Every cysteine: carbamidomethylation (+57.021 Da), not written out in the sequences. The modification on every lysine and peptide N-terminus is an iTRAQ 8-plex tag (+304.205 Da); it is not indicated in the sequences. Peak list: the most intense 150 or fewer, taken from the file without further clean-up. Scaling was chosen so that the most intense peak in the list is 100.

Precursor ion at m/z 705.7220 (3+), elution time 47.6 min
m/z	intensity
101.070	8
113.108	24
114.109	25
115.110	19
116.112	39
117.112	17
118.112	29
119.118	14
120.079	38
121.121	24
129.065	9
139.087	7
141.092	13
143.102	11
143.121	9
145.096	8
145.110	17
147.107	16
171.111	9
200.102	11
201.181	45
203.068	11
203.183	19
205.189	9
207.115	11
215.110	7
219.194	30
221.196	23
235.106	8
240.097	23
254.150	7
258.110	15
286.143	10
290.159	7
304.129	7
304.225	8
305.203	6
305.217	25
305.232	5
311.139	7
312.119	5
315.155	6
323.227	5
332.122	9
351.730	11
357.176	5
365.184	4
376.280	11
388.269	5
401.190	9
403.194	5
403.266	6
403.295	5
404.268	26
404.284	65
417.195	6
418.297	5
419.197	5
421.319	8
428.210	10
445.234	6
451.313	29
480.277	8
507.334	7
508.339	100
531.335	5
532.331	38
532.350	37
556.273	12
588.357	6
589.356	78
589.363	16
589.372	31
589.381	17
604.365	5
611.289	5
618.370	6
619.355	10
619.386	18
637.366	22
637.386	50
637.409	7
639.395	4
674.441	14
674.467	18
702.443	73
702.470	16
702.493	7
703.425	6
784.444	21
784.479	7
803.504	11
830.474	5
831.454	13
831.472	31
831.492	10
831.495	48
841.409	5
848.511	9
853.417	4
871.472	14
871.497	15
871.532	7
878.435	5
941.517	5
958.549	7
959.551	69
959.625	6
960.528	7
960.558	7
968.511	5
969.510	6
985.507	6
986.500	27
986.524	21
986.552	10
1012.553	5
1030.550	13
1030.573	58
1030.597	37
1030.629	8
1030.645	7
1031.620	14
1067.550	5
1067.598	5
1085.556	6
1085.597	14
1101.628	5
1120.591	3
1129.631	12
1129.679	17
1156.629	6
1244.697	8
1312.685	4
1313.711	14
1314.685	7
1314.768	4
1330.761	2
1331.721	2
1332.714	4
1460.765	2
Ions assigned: 101.070 imm Q | 113.108 tag reporter | 114.109 tag reporter | 115.110 tag reporter | 116.112 tag reporter | 117.112 tag reporter | 118.112 tag reporter | 119.118 tag reporter | 121.121 tag reporter | 376.280 a1 | 404.284 b1 | 428.210 int. QGLE | 451.313 y1 | 508.339 y2 | 532.331 b2 | 589.363 b3 | 637.386 y3 | 702.443 b4 | 784.444 y4 | 831.492 b5 | 871.472 y5 | 941.517 b6-H2O | 959.551 b6 | 960.558 b6 M+1 | 968.511 y6-H2O | 986.500 y6 | 1012.553 b7-H2O | 1030.573 b7 | 1067.550 y7-H2O | 1085.597 y7 | 1129.631 b8 | 1156.629 y8 | 1244.697 b9 | 1313.711 b10-H2O | 1314.685 b10-NH3 | 1331.721 b10 | 1460.765 b11-H2O
First choice: VQGLEQAVDSFEGK
Confidence: 99%
Alternative assignments: -
Modified residues: only the fixed ones
Calculated mass: 2114.1469 Da
Precursor error: -1.3 ppm
Share of listed intensity explained: 41%
Backbone bonds with an ion: 13 of 13
Measured neutral mass: 2114.144 Da
Residues whose order the peaks leave open: none

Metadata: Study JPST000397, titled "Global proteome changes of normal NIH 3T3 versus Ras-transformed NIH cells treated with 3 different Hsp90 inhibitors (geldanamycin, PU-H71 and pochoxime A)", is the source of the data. The sample material stems from Mus musculus. Experimental condition: material: cultured fibroblast cells; time: 24 h treatment; medium: DMEM with 10% fetal bovine serum; mixed in run: normal NIH-3T3 and Ras-transformed NIH-3T3 cells treated with vehicle (DMSO), geldanamycin, PU-H71 or pochoxime A. Enzyme used for proteolysis: trypsin. The instrument in this experiment was TripleTOF 5600.